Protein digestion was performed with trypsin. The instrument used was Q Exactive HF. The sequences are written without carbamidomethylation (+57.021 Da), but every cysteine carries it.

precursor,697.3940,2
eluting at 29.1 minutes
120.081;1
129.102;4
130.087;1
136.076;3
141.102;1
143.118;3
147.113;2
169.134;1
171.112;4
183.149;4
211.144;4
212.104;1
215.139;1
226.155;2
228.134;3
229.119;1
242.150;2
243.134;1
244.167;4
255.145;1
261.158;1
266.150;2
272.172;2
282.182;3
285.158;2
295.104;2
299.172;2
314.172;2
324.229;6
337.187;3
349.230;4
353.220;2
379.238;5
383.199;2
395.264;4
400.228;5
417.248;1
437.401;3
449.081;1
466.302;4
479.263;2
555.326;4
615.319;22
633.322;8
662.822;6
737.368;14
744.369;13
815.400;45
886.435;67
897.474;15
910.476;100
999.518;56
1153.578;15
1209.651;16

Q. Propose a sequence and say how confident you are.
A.
  LAPLLAAESQPQR	95%

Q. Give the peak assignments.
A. int. PL-CO 183.149 | int. PL 211.144 | b3 282.182 | int. PLL 324.229 | y3-NH3 383.199 | b4 395.264 | y3 400.228 | int. PLLAA 466.302 | y5 615.319 | y6 744.369 | y7 815.400 | y8 886.435 | y9 999.518 | y11 1209.651

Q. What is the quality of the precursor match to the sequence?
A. That is an error of +0.7 ppm, since the calculated m/z is 697.3935.

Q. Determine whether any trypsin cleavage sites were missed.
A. There are none.

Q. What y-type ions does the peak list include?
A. y3, y5, y6, y7, y8, y9 and y11.

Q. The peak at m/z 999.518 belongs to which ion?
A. m/z: 999.518 | Ion: y9 | Description: the last 9 residues (LAAESQPQR), charge 1+